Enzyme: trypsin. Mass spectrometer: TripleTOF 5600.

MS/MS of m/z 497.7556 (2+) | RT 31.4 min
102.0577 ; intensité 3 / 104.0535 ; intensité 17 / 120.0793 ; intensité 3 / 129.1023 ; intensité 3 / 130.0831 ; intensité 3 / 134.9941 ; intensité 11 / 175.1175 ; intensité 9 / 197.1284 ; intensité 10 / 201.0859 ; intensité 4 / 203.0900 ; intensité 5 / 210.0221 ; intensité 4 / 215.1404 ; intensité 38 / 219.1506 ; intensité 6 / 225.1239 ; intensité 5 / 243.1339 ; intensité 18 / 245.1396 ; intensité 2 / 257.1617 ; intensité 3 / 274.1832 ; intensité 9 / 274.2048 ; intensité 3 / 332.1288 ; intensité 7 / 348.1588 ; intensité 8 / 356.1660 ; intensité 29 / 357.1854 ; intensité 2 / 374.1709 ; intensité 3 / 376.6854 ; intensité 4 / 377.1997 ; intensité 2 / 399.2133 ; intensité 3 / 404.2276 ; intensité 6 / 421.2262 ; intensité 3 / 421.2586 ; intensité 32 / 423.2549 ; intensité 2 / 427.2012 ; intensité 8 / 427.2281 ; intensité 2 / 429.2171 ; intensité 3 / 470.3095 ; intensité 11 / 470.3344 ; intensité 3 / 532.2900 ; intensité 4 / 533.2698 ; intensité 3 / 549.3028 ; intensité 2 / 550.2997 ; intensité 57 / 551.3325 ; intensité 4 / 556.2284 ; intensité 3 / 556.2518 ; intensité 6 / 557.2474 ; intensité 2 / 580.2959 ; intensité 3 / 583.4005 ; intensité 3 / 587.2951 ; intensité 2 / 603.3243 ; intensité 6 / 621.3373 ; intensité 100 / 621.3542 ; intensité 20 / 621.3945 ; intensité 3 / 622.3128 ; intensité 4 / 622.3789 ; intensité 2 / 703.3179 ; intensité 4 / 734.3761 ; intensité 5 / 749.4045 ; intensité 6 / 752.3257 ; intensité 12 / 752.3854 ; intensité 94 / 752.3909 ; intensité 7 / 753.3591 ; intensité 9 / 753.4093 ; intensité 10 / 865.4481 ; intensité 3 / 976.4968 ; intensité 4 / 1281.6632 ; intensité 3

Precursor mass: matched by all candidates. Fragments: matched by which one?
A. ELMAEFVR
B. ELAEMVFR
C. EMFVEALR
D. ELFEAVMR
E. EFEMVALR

Candidate A: ELMAEFVR.

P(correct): 99%
What each peak is:
621.3373,y5+
752.3854,y6+
550.2997,y4+
215.1404,a2+
421.2586,y3+
356.1660,b3-H2O+
243.1339,b2+
104.0535,imm(M)
175.1175,y1+
274.1832,y2+
427.2012,b4-H2O+
332.1288,int(MAE)
603.3243,y5-H2O+
556.2518,b5-H2O+
404.2276,y3-NH3+
225.1239,b2-H2O+
734.3761,y6-H2O+
703.3179,b6-H2O+
376.6854,y6++
201.0859,int(AE)
532.2900,y4-H2O+
257.1617,y2-NH3+
120.0793,imm(F)
533.2698,y4-NH3+
865.4481,y7+
374.1709,b3+